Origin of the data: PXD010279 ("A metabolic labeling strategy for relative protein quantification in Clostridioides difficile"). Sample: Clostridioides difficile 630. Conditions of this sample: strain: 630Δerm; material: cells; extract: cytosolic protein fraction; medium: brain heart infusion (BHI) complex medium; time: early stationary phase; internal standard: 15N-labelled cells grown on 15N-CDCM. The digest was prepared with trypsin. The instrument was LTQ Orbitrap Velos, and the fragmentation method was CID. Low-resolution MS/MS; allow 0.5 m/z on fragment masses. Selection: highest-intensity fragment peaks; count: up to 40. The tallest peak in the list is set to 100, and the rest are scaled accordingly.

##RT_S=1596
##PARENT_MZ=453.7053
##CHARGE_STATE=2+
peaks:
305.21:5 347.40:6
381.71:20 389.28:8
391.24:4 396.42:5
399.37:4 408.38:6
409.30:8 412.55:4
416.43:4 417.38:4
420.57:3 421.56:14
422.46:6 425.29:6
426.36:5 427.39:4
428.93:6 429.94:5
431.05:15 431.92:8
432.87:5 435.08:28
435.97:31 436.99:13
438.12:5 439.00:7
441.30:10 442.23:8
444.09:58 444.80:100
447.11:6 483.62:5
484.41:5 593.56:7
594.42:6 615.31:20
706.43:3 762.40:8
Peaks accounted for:
305.21 y3+ +SAK
615.31 y5+ +YF
762.40 y6+ +M[Oxidation]
381.71 y6++
444.80 precursor-H2O++
Putative IDs:
1) GSM[Oxidation]YFSAK: 95%
Modifications: oxidation on M3
Intensity explained: 32%
Bonds covered: 3 of 7
Taxon: Clostridioides difficile
Observed mass: 905.396 Da
Residues whose order the peaks leave open: G1-S2, Y4-F5, S6-K8